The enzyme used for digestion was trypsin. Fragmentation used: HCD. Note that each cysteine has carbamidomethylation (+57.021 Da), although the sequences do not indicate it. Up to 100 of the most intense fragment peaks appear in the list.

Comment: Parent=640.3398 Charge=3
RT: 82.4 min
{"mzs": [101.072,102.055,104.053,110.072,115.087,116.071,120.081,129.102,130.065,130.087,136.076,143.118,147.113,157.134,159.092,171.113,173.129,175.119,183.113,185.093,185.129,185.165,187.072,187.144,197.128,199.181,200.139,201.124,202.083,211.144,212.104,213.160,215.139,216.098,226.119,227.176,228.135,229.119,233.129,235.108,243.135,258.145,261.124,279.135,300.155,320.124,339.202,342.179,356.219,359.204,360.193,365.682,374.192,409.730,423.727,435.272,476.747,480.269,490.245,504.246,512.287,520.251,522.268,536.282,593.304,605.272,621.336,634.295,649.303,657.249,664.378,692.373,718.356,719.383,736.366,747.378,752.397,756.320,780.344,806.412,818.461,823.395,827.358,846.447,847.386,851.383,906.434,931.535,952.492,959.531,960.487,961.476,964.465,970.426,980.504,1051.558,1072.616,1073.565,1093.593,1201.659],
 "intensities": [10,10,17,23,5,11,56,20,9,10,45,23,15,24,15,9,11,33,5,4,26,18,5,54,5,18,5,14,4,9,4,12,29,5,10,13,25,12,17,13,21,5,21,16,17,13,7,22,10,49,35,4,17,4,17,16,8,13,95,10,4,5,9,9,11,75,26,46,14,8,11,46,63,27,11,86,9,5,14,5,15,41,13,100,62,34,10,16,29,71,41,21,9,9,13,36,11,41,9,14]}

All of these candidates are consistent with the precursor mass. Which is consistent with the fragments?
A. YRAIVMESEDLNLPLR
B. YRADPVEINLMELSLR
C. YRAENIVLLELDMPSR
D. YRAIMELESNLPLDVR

Select C (YRAENIVLLELDMPSR).

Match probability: 99%
Matched peaks: 102.055: immonium E | 104.053: immonium M | 136.076: immonium Y | 175.119: y1 | 185.093: int(PS) | 185.165: int(IV-CO) | 199.181: int(LL-CO) | 200.139: int(NI-CO) | 201.124: int(LD-CO) | 213.160: int(IV) | 215.139: int(LE-CO) | 227.176: int(LL) | 228.135: int(NI) | 229.119: int(LD) | 243.135: int(LE) | 342.179: y3-NH3 | 356.219: int(LLE) | 359.204: y3 | 365.682: b6-NH3++ | 374.192: b6++ | 423.727: b7++ | 480.269: b8++ | 490.245: y4 | 520.251: b4 | 605.272: y5 | 634.295: b5 | 718.356: y6 | 719.383: a6 | 747.378: b6 | 846.447: b7 | 931.535: a8 | 959.531: b8 | 960.487: y8 | 1072.616: b9 | 1073.565: y9 | 1201.659: b10